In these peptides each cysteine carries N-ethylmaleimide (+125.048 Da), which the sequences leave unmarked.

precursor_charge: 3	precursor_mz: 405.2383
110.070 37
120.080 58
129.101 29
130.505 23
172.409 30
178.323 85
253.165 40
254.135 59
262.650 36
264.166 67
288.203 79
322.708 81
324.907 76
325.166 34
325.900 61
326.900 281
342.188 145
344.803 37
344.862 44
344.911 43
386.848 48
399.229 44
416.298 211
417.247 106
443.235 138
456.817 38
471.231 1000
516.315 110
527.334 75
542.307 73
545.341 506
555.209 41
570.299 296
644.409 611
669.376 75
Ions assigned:
471.231,b4
644.409,y5
545.341,y4
570.299,b5
416.298,y3
342.188,b3
443.235,a4
322.708,y5²⁺
527.334,y4-H2O
542.307,a5
264.166,y4-H2O²⁺
325.166,b3-NH3
129.101,y1-H2O
Sequence: RANEVVELRK
Probability: 99%
Modifications: none
Monoisotopic mass: 1212.6939 Da
Matched intensity: 69%
Backbone bonds with an ion: 5 of 9
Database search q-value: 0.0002
Precursor neutral mass: 1212.693 Da

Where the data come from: The study covers Yarrowia lipolytica and Rhodotorula toruloides. Sample conditions: strain: IFO0880; material: cells; method: label-free data-dependent acquisition, Orbitrap Fusion Lumos. Enzyme: trypsin. How were the ions fragmented? By HCD.